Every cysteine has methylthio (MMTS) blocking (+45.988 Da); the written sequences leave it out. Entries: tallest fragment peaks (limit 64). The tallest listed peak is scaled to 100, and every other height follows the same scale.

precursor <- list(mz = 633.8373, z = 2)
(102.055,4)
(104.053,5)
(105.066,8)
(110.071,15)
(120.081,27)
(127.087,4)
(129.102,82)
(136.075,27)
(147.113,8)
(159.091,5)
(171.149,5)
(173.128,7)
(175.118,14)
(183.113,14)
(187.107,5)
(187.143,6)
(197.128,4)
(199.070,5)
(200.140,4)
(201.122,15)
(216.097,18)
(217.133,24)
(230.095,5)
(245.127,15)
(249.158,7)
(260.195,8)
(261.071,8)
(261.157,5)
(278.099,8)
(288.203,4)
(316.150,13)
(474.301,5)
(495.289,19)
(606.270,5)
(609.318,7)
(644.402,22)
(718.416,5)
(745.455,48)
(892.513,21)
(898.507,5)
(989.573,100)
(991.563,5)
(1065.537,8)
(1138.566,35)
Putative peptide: KCPFTGLVSIR
Reliability: near certain
Competing matches: nothing close
Molecular formula: C56H95N15O14S2
Theoretical neutral mass: 1265.6624 Da
Explained intensity: 59%
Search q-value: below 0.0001
Protein match: Small ribosomal subunit protein uS17A (RPS11A, P0CX47)
Protein positions: 57-67
Species: Saccharomyces cerevisiae
Observed mass: 1265.660 Da
Residues whose order the peaks leave open: G6-L7, V8-S9
Fragment assignments: 989.573 y9, 745.455 y7, 1138.566 y10, 120.081 immonium F, 217.133 int. PF-CO, 644.402 y6, 892.513 y8, 495.289 y9++, 245.127 int. PF, 201.122 int. SI, 175.118 y1, 183.113 int. SI-H2O, 278.099 b2, 261.071 b2-NH3, 173.128 int. SI-CO, 187.107 int. VS, 474.301 y4, 288.203 y2

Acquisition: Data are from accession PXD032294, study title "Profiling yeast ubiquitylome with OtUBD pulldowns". The material is from Saccharomyces cerevisiae. The proteins underwent trypsin digestion. The instrument in this experiment was Q Exactive.